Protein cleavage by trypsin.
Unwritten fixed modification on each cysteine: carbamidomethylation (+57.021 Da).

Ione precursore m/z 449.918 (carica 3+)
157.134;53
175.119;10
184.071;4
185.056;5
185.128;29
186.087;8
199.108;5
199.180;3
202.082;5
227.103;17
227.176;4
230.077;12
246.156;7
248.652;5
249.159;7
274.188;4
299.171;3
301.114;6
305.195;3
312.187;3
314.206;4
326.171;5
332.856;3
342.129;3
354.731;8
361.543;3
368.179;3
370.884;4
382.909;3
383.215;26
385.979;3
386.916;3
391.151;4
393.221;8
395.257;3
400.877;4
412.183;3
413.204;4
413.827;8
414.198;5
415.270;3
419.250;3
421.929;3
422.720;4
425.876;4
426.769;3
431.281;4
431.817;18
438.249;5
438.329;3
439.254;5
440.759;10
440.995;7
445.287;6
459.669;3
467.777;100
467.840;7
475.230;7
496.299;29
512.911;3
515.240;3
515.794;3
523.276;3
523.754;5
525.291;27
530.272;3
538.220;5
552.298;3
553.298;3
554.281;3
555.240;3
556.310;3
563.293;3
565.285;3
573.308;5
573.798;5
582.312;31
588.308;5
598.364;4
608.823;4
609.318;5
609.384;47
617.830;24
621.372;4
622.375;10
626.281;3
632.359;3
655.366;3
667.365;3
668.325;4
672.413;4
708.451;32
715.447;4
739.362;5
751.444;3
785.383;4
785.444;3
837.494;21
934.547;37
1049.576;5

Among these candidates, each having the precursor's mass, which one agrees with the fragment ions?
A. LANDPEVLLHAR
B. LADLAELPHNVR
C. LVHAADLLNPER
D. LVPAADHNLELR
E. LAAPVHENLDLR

A - LANDPEVLLHAR. Matched ions (b and y): 21 for A, 6 for B, 2 for C, 2 for D and 4 for E.

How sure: 0.99
Peak assignments: 175.119 = y1+, 246.156 = y2+, 383.215 = y3+, 496.299 = y4+, 248.652 = y4++, 609.384 = y5+, 305.195 = y5++, 708.451 = y6+, 354.731 = y6++, 837.494 = y7+, 419.250 = y7++, 934.547 = y8+, 467.777 = y8++, 1049.576 = y9+, 525.291 = y9++, 582.312 = y10++, 617.830 = y11++, 185.128 = b2+, 299.171 = b3+, 414.198 = b4+, 739.362 = b7+, 573.308 = y10-H2O++, 573.798 = y10-NH3++, 608.823 = y11-H2O++, 609.318 = y11-NH3++, 157.134 = a2+, 186.087 = int AN, 199.108 = int PE-CO, 199.180 = int LL-CO, 202.082 = int ND-CO, 227.103 = int PE, 227.176 = int LL, 230.077 = int ND, 301.114 = int AND, 326.171 = int PEV, 342.129 = int DPE, 439.254 = int PEVL